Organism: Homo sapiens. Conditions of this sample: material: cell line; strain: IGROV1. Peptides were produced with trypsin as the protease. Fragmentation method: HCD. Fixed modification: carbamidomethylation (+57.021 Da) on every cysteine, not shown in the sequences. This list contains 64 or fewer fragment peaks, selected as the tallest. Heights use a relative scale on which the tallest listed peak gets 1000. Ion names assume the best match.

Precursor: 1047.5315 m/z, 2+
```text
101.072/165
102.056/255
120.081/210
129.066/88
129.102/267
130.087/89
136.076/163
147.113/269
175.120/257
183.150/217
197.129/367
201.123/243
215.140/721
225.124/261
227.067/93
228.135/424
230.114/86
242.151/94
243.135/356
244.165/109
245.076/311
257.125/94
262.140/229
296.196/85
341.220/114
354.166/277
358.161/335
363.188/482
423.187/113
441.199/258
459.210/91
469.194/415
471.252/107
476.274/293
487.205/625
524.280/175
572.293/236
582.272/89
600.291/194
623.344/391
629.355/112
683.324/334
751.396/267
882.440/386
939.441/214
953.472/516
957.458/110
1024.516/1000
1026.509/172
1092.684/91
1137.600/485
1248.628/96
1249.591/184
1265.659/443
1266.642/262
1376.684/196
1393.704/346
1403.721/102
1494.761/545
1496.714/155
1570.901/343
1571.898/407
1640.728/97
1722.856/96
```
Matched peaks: {"101.07": "Q immonium", "102.06": "a1", "120.08": "F immonium", "129.10": "y1-H2O", "130.09": "y1-NH3", "147.11": "y1", "215.14": "a2", "225.12": "b2-H2O", "227.07": "int. ED-H2O", "230.11": "int. TQ", "242.15": "int. QL", "243.14": "b2", "245.08": "int. ED", "257.13": "int. QQ", "262.14": "y2", "354.17": "b3-H2O", "358.16": "int. IED", "363.19": "y3", "459.21": "a4", "469.19": "b4-H2O", "476.27": "y4", "487.21": "b4", "572.29": "a5", "582.27": "b5-H2O", "600.29": "b5", "623.34": "y5", "683.32": "b6-H2O", "751.40": "y6", "882.44": "y7", "939.44": "b8-H2O", "953.47": "y8", "957.46": "b8", "1024.52": "y9", "1137.60": "y10", "1248.63": "y11-NH3", "1265.66": "y11", "1376.68": "y12-NH3", "1393.70": "y12", "1494.76": "y13"}
Sequences that fit:
1. EIEDLTQQLAAMQFLTDK	high
Mods: none
Chemical formula: C91H148N22O32S
Theoretical neutral mass: 2093.0351 Da
Intensity explained: 71%
Backbone bonds with an ion: 15 of 17
From protein: Uncharacterized protein CXorf49 (CXorf49, A8MYA2)
Species: Homo sapiens
Order taken from the database: E1-I2, E3-D4